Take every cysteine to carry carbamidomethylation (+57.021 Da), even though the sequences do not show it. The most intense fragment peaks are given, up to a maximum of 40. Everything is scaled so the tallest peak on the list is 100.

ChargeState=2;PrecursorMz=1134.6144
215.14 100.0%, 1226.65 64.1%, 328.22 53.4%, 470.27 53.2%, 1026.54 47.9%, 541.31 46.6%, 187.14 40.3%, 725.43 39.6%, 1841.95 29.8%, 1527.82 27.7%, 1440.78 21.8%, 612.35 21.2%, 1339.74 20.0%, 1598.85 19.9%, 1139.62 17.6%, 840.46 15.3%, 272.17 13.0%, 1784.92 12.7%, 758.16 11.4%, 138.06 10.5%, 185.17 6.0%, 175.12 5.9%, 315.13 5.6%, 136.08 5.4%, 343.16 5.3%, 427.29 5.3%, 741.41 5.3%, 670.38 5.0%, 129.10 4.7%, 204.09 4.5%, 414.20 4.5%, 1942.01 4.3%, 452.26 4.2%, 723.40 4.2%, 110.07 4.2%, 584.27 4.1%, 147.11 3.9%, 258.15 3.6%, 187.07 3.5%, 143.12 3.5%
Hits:
  TLIVGGEASTLSIWDLAAPTPR	firm
Mods: none; Chemical formula: C102H166N26O32; Observed mass: 2267.214 Da; Stretches of unproven order: T1-L2, G6-E7, P19-T20
Fragment annotation: 215.14 [b(2)], 1226.65 [y(11)], 328.22 [b(3)], 470.27 [y(4)], 1026.54 [y(9)], 541.31 [y(5)], 187.14 [a(2)], 725.43 [y(7)], 1841.95 [y(18)], 1527.82 [y(14)], 1440.78 [y(13)], 612.35 [y(6)], 1339.74 [y(12)], 1598.85 [y(15)], 1139.62 [y(10)], 840.46 [y(8)], 272.17 [y(2)], 1784.92 [y(17)], 175.12 [y(1)], 315.13 [int. GGEA], 343.16 [int. VGGE], 427.29 [b(4)], 741.41 [b(8)], 670.38 [b(7)], 452.26 [y(4)-H2O], 723.40 [b(8)-H2O], 187.07 [int. GE]

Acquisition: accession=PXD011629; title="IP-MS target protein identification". The enzyme used for digestion was trypsin. For these spectra the fragmentation method was HCD.